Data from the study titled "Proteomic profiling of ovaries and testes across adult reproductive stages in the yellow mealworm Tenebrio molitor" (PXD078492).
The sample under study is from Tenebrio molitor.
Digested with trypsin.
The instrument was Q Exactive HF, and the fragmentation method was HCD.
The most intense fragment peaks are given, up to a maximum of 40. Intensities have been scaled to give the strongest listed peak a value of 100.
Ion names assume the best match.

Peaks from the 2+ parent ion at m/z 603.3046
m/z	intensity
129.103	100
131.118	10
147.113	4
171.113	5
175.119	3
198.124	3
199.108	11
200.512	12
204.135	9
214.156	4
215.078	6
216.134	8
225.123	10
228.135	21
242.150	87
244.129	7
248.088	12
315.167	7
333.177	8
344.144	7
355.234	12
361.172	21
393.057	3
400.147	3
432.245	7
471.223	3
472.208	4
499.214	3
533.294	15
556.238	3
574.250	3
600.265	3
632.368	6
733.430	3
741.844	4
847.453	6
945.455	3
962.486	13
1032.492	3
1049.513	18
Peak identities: 129.103 a1; 147.113 y1; 204.135 y2; 216.134 a2; 244.129 b2; 315.167 y3-H2O; 333.177 y3; 432.245 y4; 533.294 y5; 556.238 b5-H2O; 574.250 b5; 632.368 y6; 847.453 y8; 945.455 y9-NH3; 962.486 y9; 1032.492 y10-NH3; 1049.513 y10
ID: [+57.0215]-VSDNTVTVEGK, 0.85; else none of these, 0.15
Modified residues: carbamidomethylation on the N-terminus
Chemical formula: C49H84N14O21
Precursor error: +0.9 ppm
Matched intensity: 47%
Bonds covered: 9 of 10
Order not fixed by the main ion series: N4-T5